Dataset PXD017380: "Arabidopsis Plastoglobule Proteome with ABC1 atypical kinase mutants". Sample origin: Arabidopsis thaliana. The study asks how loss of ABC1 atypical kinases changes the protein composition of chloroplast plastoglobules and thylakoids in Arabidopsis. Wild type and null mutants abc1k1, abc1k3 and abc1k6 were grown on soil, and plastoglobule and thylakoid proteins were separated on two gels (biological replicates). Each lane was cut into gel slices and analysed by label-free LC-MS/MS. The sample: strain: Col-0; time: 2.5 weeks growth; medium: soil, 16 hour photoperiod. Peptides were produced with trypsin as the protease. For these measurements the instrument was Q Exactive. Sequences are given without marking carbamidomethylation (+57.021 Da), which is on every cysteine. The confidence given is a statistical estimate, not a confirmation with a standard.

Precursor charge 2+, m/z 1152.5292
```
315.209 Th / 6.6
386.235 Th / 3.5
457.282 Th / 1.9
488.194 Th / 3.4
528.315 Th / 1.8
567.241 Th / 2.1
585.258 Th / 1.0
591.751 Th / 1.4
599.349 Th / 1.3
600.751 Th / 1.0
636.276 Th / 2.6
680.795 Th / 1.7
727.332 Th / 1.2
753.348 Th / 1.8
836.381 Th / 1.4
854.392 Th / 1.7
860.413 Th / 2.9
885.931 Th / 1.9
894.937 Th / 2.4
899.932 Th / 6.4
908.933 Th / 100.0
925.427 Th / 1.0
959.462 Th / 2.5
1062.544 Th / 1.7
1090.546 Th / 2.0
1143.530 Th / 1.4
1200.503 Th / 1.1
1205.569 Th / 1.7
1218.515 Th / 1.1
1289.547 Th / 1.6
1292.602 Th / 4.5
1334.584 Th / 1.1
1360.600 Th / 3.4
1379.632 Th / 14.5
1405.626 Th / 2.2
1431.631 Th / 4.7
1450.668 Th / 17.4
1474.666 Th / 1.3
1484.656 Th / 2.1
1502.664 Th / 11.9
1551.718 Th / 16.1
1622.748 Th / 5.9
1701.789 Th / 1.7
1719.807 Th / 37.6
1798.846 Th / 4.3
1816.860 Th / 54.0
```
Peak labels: 908.933 = y20^2 | 1816.860 = y20 | 1719.807 = y19 | 1450.668 = y16 | 1551.718 = y17 | 1379.632 = y15 | 315.209 = y3 | 899.932 = y20-H2O^2 | 1622.748 = y18 | 1292.602 = y14 | 1798.846 = y20-H2O | 386.235 = y4 | 488.194 = b5 | 860.413 = y19^2 | 959.462 = y21^2 | 567.241 = b6-H2O | 1090.546 = y12 | 457.282 = y5 | 528.315 = y6 | 753.348 = b8 | 854.392 = b9 | 1205.569 = y13 | 1701.789 = y19-H2O | 1143.530 = parent-H2O^2 | 836.381 = b9-H2O | 599.349 = y7 | 585.258 = b6 | 925.427 = b10
Candidates, best first: {"AAEDTPPATASSDS[Formyl]SSTTAAAAPAK": "very weak", "AAEDTPPATASSDSS[Formyl]STTAAAAPAK": "very weak", "AAEDTPPATASSDSSS[Formyl]TTAAAAPAK": "very weak", "AAEDTPPATASSDSSST[Formyl]TAAAAPAK": "very weak"}
Same sequence; the site is what is uncertain.
Observed mass: 2303.044 Da